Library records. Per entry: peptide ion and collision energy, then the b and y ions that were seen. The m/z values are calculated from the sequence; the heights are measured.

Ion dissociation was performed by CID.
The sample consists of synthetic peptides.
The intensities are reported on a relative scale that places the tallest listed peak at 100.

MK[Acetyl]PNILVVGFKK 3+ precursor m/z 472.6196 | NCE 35
BEGIN PEAKS
- 257.128 [2] [b_4++]
- 289.687 [4] [y_5++]
- 302.153 [16] [b_2+]
- 339.221 [3] [y_6++]
- 370.212 [10] [b_6++]
- 395.763 [3] [y_7++]
- 419.746 [9] [b_7++]
- 422.276 [2] [y_3+]
- 479.298 [9] [y_4+]
- 497.791 [1] [b_9++]
- 513.249 [2] [b_4+]
- 557.853 [100] [y_10++]
- 578.366 [17] [y_5+]
- 626.333 [18] [b_5+]
- 642.906 [10] [y_11++]
- 677.434 [17] [y_6+]
- 739.417 [10] [b_6+]
- 790.519 [2] [y_7+]
- 838.486 [4] [b_7+]
END PEAKS

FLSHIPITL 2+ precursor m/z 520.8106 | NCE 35
BEGIN PEAKS
- 233.150 [50] [y_2+]
- 261.160 [5] [b_2+]
- 346.234 [2] [y_3+]
- 348.192 [1] [b_3+]
- 390.734 [8] [y_7++]
- 404.739 [3] [b_7++]
- 443.286 [28] [y_4+]
- 447.276 [2] [y_8++]
- 455.263 [100] [b_8++]
- 485.251 [4] [b_4+]
- 556.370 [2] [y_5+]
- 598.335 [34] [b_5+]
- 695.388 [4] [b_6+]
- 780.461 [16] [y_7+]
- 808.472 [79] [b_7+]
- 909.519 [37] [b_8+]
END PEAKS

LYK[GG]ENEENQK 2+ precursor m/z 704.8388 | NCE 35
BEGIN PEAKS
- 275.171 [1] [y_2+]
- 277.155 [3] [b_2+]
- 389.214 [10] [y_3+]
- 518.257 [16] [y_4+]
- 519.293 [35] [b_3+]
- 566.765 [100] [y_8++]
- 567.757 [22] [b_8++]
- 631.786 [5] [b_9++]
- 647.299 [36] [y_5+]
- 648.335 [64] [b_4+]
- 761.342 [33] [y_6+]
- 762.378 [10] [b_5+]
- 890.385 [49] [y_7+]
- 891.421 [22] [b_6+]
- 1020.463 [8] [b_7+]
- 1132.523 [21] [y_8+]
- 1134.506 [4] [b_8+]
- 1262.565 [5] [b_9+]
- 1295.586 [1] [y_9+]
END PEAKS